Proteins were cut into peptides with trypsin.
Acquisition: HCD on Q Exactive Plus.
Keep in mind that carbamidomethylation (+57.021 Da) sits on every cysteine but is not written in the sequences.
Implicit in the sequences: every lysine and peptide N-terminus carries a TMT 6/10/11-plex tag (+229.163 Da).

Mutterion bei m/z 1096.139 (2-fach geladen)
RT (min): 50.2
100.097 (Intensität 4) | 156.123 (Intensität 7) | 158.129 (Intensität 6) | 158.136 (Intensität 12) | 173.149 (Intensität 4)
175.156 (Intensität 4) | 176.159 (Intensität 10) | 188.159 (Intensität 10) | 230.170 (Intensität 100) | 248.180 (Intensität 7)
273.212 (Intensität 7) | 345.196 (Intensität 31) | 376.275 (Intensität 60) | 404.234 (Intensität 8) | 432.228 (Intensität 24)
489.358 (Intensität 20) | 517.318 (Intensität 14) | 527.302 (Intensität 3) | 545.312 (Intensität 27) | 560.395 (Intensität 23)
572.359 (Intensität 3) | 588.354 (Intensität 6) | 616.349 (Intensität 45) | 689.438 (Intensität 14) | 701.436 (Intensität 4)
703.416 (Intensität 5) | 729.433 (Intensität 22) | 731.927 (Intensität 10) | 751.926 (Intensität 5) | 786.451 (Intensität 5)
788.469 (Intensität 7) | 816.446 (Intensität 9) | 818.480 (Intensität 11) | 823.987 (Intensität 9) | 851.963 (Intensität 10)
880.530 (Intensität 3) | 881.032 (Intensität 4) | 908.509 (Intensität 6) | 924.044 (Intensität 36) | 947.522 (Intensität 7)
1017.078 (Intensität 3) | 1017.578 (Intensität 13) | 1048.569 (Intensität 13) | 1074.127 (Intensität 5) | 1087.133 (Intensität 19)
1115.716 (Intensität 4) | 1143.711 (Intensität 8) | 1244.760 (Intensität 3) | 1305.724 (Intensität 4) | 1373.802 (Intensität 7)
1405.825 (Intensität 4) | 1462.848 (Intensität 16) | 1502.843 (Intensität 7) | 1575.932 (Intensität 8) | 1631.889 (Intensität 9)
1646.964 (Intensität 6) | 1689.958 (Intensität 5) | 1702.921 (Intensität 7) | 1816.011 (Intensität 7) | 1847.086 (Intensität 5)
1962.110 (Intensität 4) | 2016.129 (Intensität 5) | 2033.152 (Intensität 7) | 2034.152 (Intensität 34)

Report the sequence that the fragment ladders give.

The precursor is at m/z 1096.139, its charge is 2+, and its neutral mass is 2190.263 Da.

y ladder, starting at 19.018 for water plus a proton, read from the C-terminus:
y1 376.275: +357.257 = K(+229.16)
y2 489.358: +113.083 = L/I
y3 560.395: +71.037 = A
y4 689.438: +129.043 = E
y5 818.480: +129.042 = E
y6 947.522: +129.042 = E
y7 1048.569: +101.047 = T
y8 1405.825: +357.256 = K(+229.16)
y9 1462.848: +57.023 = G
y10 1575.932: +113.084 = L/I
y11 1646.964: +71.032 = A
y13 1847.086: +200.122 = a gap (could be L/I + S, or T + V, in either order)
Spacing between the final y ion and MH+: 344.18 = D with the terminal +229.16

We read the b series from the N-terminus, starting from a proton (1.007):
b1 345.196: +344.189 = D with the terminal +229.16
b2 432.228: +87.032 = S
b3 545.312: +113.084 = L/I
b4 616.349: +71.037 = A
b5 729.433: +113.084 = L/I
b6 786.451: +57.018 = G
b7 1143.711: +357.260 = K(+229.16)
b8 1244.760: +101.049 = T
b9 1373.802: +129.042 = E
b10 1502.843: +129.041 = E
b11 1631.889: +129.046 = E
b12 1702.921: +71.032 = A
b13 1816.011: +113.090 = L/I
From the final b ion to the whole peptide (MH+ minus water): 357.25 = K(+229.16)

This spectrum was matched to DSLALGKTEEEALK, which has a computed mass of 2190.272 Da. The ladders do not distinguish L from I.

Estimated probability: 99%
Annotation: {"y1": 376.275, "y2": 489.358, "y3": 560.395, "y4": 689.438, "y5": 818.480, "y6": 947.522, "y7": 1048.569, "y8": 1405.825, "y8++": 703.416, "y9": 1462.848, "y9++": 731.927, "y10": 1575.932, "y10++": 788.469, "y11": 1646.964, "y11++": 823.987, "y12++": 880.530, "y13": 1847.086, "y13++": 924.044, "b1": 345.196, "b2": 432.228, "b3": 545.312, "b4": 616.349, "b5": 729.433, "b6": 786.451, "b7": 1143.711, "b7++": 572.359, "b8": 1244.760, "b9": 1373.802, "b10": 1502.843, "b10++": 751.926, "b11": 1631.889, "b11++": 816.446, "b12": 1702.921, "b12++": 851.963, "b13": 1816.011, "b13++": 908.509, "b3-H2O": 527.302, "a2": 404.234, "a3": 517.318, "a4": 588.354, "a5": 701.436, "a7": 1115.716, "precursor-H2O++": 1087.133, "tag ion": 230.170, "y12++ isotope": 881.032}